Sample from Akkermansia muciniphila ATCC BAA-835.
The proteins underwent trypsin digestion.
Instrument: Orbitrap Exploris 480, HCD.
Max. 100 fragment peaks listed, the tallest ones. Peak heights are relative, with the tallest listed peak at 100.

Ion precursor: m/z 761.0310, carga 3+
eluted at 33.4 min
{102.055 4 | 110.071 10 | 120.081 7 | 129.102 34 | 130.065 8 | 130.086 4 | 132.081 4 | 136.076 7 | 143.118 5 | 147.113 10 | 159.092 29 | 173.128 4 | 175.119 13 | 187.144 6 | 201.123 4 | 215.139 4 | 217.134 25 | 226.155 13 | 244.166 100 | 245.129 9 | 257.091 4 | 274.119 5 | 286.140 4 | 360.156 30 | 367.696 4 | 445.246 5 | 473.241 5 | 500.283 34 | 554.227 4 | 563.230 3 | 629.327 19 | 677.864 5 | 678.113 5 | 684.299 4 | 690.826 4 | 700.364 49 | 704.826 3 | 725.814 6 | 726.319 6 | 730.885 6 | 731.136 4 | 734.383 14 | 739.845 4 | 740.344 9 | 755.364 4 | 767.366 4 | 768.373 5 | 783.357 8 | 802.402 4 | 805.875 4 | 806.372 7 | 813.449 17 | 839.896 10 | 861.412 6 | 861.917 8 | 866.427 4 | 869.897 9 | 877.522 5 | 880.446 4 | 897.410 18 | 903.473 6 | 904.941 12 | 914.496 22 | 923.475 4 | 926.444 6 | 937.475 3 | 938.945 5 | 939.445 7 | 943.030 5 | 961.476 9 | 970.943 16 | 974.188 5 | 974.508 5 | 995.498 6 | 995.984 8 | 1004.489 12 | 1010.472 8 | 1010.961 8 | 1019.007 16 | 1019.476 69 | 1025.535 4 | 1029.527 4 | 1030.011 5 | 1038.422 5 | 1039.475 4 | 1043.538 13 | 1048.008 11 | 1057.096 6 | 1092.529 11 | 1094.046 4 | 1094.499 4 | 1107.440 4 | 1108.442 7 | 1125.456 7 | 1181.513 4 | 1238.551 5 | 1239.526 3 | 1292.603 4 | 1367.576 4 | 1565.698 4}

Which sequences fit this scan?
#1 WSSDGREGYSIETLAEPLDR (99%)

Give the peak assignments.
| m/z | ion |
|---|---|
| 102.055 | imm E |
| 136.076 | imm Y |
| 159.092 | imm W |
| 175.119 | y1 |
| 274.119 | b2 |
| 500.283 | y4 |
| 554.227 | b10-H2O++ |
| 563.230 | b10++ |
| 629.327 | y5 |
| 684.299 | b12++ |
| 700.364 | y6 |
| 725.814 | b13-H2O++ |
| 726.319 | b13-H2O++ iso1 |
| 813.449 | y7 |
| 866.427 | y15-NH3++ |
| 914.496 | y8 |
| 1004.489 | y18++ |
| 1025.535 | y9-H2O |
| 1038.422 | b9 |
| 1043.538 | y9 |
| 1048.008 | y19++ |
| 1108.442 | b10-NH3 |
| 1125.456 | b10 |
| 1238.551 | b11 |
| 1367.576 | b12 |

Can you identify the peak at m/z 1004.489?
The annotation at m/z 1004.489 is y18++, which stands for the last 18 residues (SDGREGYSIETLAEPLDR), charge 2+.

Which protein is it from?
Chaperone protein HtpG (htpG, B2UP42), residues 152 to 171.

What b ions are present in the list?
b2, b9, b10, b11 and b12.

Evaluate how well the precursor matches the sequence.
m/z calculated: 761.0292. Resulting error: +2.3 ppm.